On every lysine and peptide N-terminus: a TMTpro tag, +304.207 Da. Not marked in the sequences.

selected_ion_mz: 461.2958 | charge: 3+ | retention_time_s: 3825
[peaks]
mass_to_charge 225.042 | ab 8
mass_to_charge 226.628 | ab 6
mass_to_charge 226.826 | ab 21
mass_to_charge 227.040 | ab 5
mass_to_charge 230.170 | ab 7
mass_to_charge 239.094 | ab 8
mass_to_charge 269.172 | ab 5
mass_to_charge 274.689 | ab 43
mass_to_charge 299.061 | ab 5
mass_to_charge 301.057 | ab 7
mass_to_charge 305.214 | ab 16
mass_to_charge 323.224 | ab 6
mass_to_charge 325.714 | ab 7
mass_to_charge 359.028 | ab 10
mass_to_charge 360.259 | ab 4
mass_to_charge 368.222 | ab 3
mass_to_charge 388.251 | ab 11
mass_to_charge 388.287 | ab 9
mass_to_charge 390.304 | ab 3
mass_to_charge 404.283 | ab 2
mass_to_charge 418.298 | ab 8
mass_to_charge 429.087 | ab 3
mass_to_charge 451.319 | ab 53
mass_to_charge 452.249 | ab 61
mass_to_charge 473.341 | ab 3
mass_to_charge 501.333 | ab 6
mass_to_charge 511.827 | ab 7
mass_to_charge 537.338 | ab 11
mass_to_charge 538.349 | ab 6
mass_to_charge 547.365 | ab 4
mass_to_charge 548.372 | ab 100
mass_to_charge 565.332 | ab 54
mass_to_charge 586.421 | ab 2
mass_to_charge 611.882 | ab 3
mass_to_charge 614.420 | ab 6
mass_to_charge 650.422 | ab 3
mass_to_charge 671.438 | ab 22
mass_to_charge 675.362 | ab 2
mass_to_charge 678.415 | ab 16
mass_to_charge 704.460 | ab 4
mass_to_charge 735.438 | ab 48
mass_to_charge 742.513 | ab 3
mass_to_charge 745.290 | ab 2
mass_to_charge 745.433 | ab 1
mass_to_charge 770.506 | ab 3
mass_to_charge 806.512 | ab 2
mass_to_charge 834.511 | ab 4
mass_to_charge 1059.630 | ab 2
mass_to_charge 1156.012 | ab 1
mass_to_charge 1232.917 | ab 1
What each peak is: 274.69 y2++; 305.21 whole tag; 451.32 y1+; 452.25 b1+; 501.33 b2-CH4SO+; 537.34 a2+; 548.37 y2+; 565.33 b2+; 614.42 b3-CH4SO+; 650.42 a3+; 671.44 b4-CH4SO+; 678.42 b3+; 704.46 y4+; 735.44 b4+; 770.51 b5-CH4SO+; 806.51 a5+; 834.51 b5+
Proposed sequence: M(ox)IIGVPK, probability 99%
Chemical formula: C51[13C]14H114N10[15N]4O15S
Calculated mass: 1380.8660 Da
Precursor mass error: -0.3 ppm
Share of listed intensity explained: 72%
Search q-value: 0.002
Protein match: Alanine dehydrogenase (alaDH, Q6MKC3)
Residues whose order the peaks leave open: none

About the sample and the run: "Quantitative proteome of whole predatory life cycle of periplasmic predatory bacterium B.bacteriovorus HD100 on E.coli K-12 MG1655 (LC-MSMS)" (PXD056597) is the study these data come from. The biological source of the sample is Bdellovibrio bacteriovorus HD100. Recorded for this sample: strain: HD100 and K-12 MG1655; material: cell pellet; genotype: wild type; medium: Ca/HEPES buffer. The sample was digested using trypsin. The mass spectrometer was Orbitrap Fusion Lumos.